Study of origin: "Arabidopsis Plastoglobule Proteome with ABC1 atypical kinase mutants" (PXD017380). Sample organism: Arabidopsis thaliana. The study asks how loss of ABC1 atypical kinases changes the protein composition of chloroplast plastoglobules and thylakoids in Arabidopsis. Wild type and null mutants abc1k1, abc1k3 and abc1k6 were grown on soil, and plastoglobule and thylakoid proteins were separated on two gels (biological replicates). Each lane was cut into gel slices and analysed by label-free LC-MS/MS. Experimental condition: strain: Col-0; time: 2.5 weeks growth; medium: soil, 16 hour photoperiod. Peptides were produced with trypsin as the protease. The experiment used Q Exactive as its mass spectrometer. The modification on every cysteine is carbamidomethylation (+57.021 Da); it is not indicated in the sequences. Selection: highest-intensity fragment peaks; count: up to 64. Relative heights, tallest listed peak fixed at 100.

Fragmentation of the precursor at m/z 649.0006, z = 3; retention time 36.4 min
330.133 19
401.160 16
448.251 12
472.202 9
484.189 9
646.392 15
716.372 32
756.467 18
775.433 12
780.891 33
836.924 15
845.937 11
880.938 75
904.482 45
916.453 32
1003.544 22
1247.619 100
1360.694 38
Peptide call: LAAEEAIEDVEETERLK
Assignment confidence: 99%
Error: +5.8 ppm | Cleavages seen: 10 of 16 | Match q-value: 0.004 | Precursor neutral mass: 1943.980 Da | Specificity: one end was not made by the enzyme | Order not fixed by the main ion series: A3-E4, E8-D9, T13-K17
Peaks accounted for: 330.133 [internal AEE]; 646.392 [y5]; 716.372 [y12^2+]; 775.433 [y6]; 780.891 [y13^2+]; 880.938 [y15^2+]; 904.482 [y7]; 916.453 [y16^2+]; 1003.544 [y8]; 1247.619 [y10]; 1360.694 [y11]